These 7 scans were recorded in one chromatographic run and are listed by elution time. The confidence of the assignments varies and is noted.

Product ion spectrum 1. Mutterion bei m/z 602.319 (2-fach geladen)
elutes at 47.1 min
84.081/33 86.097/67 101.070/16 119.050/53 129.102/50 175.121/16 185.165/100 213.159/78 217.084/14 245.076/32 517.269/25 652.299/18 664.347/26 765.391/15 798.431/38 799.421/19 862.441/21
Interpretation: VLEPIM(+15.99)EATGK
Conf.: 90%
Formula: C52H90N12O18S
Protein: Acetoin dehydrogenase complex, E2 component, dihydrolipoamide acetyltransferase (SP_1162, A0A0H2UQ85)
Precursor neutral mass: 1202.623 Da
Residues the ladder does not order: V1-L2, M6-K11
Ions assigned:
mz,ion
652.30,y6
765.39,y7 +I
862.44,y8 +P
213.16,b2 +VL
129.10,y1-H2O
798.43,y8-CH4SO
185.17,a2
84.08,imm K-NH3
86.10,imm L/I

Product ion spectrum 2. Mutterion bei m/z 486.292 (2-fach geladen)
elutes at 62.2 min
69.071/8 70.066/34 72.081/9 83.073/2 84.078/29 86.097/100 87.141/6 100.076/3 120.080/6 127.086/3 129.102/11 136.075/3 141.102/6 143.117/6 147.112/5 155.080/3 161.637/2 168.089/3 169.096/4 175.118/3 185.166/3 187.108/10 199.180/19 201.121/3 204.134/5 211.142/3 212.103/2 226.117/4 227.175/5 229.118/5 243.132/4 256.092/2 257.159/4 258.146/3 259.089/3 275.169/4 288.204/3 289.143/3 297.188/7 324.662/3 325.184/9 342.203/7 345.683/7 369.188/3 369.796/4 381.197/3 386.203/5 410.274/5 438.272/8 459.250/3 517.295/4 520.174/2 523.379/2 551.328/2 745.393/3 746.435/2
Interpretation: ILDILEQK
Conf.: 95%
Formula: C44H78N10O14
Protein: Cardiolipin synthase (cls, A0A0H2UND2)
Precursor neutral mass: 970.569 Da
Residues the ladder does not order: L5-E6
Ions assigned:
mz,ion
147.11,y1 +K
275.17,y2 +Q
517.30,y4 +LE
227.18,b2 +IL
342.20,b3 +D
129.10,y1-H2O
257.16,y2-H2O
258.15,y2-NH3
386.20,y3-H2O
199.18,a2
86.10,imm L/I

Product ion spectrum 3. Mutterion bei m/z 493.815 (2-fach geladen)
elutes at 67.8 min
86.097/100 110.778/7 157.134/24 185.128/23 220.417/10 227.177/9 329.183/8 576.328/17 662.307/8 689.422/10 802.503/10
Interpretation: LAILSQLTK
Conf.: 90%
Formula: C45H83N11O13
Protein: Glycine--tRNA ligase beta subunit (glyS, Q97PW6)
Precursor neutral mass: 985.615 Da
Residues the ladder does not order: L1-A2, S5-K9
Ions assigned:
mz,ion
576.33,y5
689.42,y6 +L
802.50,y7 +I
185.13,b2 +LA
157.13,a2
227.18,int(IL)
329.18,int(LSQ)
86.10,imm L/I

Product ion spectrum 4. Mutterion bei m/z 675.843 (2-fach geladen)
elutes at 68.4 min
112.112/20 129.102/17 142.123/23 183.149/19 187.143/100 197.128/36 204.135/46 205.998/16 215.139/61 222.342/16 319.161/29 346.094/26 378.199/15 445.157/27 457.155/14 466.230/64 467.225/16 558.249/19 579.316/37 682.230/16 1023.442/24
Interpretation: ITIDDDVIFDGK
Conf.: 90%
Formula: C60H95N13O22
Protein: Methionine import ATP-binding protein MetN (metN, Q97T09)
Precursor neutral mass: 1349.671 Da
Residues the ladder does not order: I1-T2, I3-V7, G11-K12
Ions assigned:
mz,ion
204.14,y2 +GK
319.16,y3 +D
466.23,y4 +F
579.32,y5 +I
215.14,b2 +IT
129.10,y1-H2O
197.13,b2-H2O
187.14,a2
445.16,int(DDDV)

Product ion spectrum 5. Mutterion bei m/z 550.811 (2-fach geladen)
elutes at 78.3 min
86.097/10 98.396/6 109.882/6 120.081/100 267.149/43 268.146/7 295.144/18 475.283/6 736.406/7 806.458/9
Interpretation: FFALFTQVK
Conf.: 90%
Formula: C56H81N11O12
Protein: ABC transporter, permease protein (SP_0523, A0A0H2UNU6)
Precursor neutral mass: 1099.607 Da
Residues the ladder does not order: A3-F5, T6-K9
Ions assigned:
mz,ion
475.28,y4
295.14,b2 +FF
267.15,a2
86.10,imm L/I
120.08,imm F

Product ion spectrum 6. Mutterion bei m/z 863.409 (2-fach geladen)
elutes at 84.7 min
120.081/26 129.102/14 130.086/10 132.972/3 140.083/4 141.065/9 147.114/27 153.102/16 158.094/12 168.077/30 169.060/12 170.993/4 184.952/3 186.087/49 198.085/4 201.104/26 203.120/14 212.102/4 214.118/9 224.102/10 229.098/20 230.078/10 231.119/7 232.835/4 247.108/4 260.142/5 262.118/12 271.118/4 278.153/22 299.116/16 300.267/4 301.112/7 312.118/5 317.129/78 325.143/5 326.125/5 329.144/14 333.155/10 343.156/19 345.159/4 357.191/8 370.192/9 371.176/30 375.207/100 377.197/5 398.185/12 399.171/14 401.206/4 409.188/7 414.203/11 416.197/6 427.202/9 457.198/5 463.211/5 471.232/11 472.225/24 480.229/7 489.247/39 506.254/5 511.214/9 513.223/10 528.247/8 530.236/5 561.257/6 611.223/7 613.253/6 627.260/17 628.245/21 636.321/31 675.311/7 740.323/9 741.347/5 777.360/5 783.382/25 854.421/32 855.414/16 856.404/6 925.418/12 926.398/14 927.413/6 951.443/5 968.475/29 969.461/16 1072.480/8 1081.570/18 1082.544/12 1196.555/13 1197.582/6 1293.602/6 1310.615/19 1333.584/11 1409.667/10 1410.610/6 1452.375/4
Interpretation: QGMVNDLNAFFNPMK
Conf.: 99%
Formula: C76H116N20O22S2
Protein: Sugar ABC transporter, sugar-binding protein (rafE, A0A0H2URJ7)
Precursor neutral mass: 1724.803 Da
Residues the ladder does not order: Q1-G2
Ions assigned:
mz,ion
147.11,y1 +K
278.15,y2 +M
375.21,y3 +P
489.25,y4 +N
636.32,y5 +F
783.38,y6 +F
854.42,y7 +A
968.48,y8 +N
1081.57,y9 +L
1196.56,y10 +D
1310.62,y11 +N
1409.67,y12 +V
186.09,b2 +QG
317.13,b3 +M
416.20,b4 +V
530.24,b5 +N
129.10,y1-H2O
130.09,y1-NH3
260.14,y2-H2O
472.23,y4-NH3
951.44,y8-NH3
1293.60,y11-NH3
168.08,b2-H2O
169.06,b2-NH3
299.12,b3-H2O
398.19,b4-H2O
399.17,b4-NH3
513.22,b5-NH3
627.26,b6-H2O
628.25,b6-NH3
925.42,b9-H2O
926.40,b9-NH3
1072.48,b10-H2O
1333.58,b12-H2O
158.09,a2
212.10,int(NP)
214.12,int(VN)
230.08,int(ND)
262.12,int(FN)
329.14,int(VND)
333.16,int(NAF)
345.16,int(MVN)
409.19,int(FFN)
120.08,imm F

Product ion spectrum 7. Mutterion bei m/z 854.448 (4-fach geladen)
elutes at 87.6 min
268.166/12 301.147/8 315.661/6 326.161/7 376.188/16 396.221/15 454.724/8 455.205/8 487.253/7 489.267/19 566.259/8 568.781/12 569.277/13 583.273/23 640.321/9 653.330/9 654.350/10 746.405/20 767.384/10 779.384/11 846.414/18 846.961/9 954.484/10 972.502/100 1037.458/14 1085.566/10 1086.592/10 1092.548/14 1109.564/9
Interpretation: ALPEELNPVEEVASAAAAPVAQTAIPEGTVIGDGK
Conf.: 60%
Precursor neutral mass: 3413.763 Da
Ions assigned:
mz,ion
376.19,y4
489.27,y5 +I
746.41,y8 +GTV
972.50,y10 +PE
1085.57,y11 +I
767.38,b7
1092.55,b10 +PVE
301.15,y3-H2O
954.48,y10-H2O
268.17,int(APV)
396.22,int(PVAQ)
583.27,int(PEELN)

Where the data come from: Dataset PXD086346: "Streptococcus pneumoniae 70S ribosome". The specimen is from Streptococcus pneumoniae TIGR4. The study checks for ribosomal protein bL27 and its N-terminal processing in purified 70S ribosomes of Streptococcus pneumoniae. Ribosomes from wild-type TIGR4 are compared with those from a TIGR4 mutant lacking the Prp protease, one run each. Experimental condition: strain: TIGR4; material: purified 70S ribosome; genotype: wild type; extract: in-gel trypsin digest, three gel slices. The proteins underwent trypsin digestion. Instrument = Q Exactive HF.